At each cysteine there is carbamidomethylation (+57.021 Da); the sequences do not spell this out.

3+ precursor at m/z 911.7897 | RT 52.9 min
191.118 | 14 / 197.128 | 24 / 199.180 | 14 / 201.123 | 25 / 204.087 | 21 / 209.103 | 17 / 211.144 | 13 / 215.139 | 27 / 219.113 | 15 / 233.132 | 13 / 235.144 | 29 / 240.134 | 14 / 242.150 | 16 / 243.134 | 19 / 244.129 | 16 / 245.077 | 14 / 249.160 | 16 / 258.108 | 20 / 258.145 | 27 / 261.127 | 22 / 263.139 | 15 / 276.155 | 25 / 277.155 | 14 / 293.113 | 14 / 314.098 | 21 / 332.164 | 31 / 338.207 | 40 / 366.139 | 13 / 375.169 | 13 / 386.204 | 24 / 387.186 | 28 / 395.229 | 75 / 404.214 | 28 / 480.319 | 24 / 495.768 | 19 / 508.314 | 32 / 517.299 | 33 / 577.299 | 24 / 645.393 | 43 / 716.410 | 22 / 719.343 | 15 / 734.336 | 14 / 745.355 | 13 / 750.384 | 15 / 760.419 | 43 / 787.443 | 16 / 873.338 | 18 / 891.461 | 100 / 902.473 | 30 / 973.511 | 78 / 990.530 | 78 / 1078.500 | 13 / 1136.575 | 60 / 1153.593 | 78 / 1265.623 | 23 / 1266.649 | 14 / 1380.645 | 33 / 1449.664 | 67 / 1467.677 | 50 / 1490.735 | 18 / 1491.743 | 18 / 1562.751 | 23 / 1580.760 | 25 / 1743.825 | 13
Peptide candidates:
#1 (pyro)-QIIGIAHADAYEDSLYVMDKIQEK: 0.99
Mods: cyclisation to pyroglutamate on the N-terminus | Formula: C122H189N29O40S | Bonds covered: 19 of 23 | Observed mass: 2732.347 Da | Residues the ladder does not order: Q1-I3, A6-H7, E23-K24
Marked peaks:
191.118 | 14 unassigned / 197.128 | 24 a2 / 199.180 | 14 unassigned / 201.123 | 25 int(SL) / 204.087 | 21 unassigned / 209.103 | 17 int(AH) / 211.144 | 13 unassigned / 215.139 | 27 unassigned / 219.113 | 15 unassigned / 233.132 | 13 unassigned / 235.144 | 29 int(YV-CO) / 240.134 | 14 unassigned / 242.150 | 16 int(IQ) / 243.134 | 19 unassigned / 244.129 | 16 int(DK) / 245.077 | 14 int(ED) / 249.160 | 16 int(LY-CO) / 258.108 | 20 int(QE) / 258.145 | 27 y2-H2O / 261.127 | 22 unassigned / 263.139 | 15 int(YV) / 276.155 | 25 y2 / 277.155 | 14 int(LY) / 293.113 | 14 int(YE) / 314.098 | 21 unassigned / 332.164 | 31 unassigned / 338.207 | 40 b3 / 366.139 | 13 unassigned / 375.169 | 13 int(MDK) / 386.204 | 24 y3-H2O / 387.186 | 28 y3-NH3 / 395.229 | 75 b4 / 404.214 | 28 y3 / 480.319 | 24 a5 / 495.768 | 19 y8++ / 508.314 | 32 b5 / 517.299 | 33 y4 / 577.299 | 24 y9++ / 645.393 | 43 y5 / 716.410 | 22 b7 / 719.343 | 15 unassigned / 734.336 | 14 b14++ / 745.355 | 13 unassigned / 750.384 | 15 unassigned / 760.419 | 43 y6 / 787.443 | 16 b8 / 873.338 | 18 unassigned / 891.461 | 100 y7 / 902.473 | 30 b9 / 973.511 | 78 b10 / 990.530 | 78 y8 / 1078.500 | 13 unassigned / 1136.575 | 60 b11 / 1153.593 | 78 y9 / 1265.623 | 23 b12 / 1266.649 | 14 unassigned / 1380.645 | 33 b13 / 1449.664 | 67 b14-H2O / 1467.677 | 50 b14 / 1490.735 | 18 unassigned / 1491.743 | 18 unassigned / 1562.751 | 23 b15-H2O / 1580.760 | 25 b15 / 1743.825 | 13 b16

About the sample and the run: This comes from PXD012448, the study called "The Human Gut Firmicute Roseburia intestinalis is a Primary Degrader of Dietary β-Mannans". Biological source: Roseburia intestinalis L1-82. Experimental condition: strain: L1-82; genome: PRJNA30005; medium: YCFA with 0.5% glucose; time: mid-exponential phase. Enzymatic digestion was performed using trypsin. Which instrument and fragmentation? Q Exactive and HCD.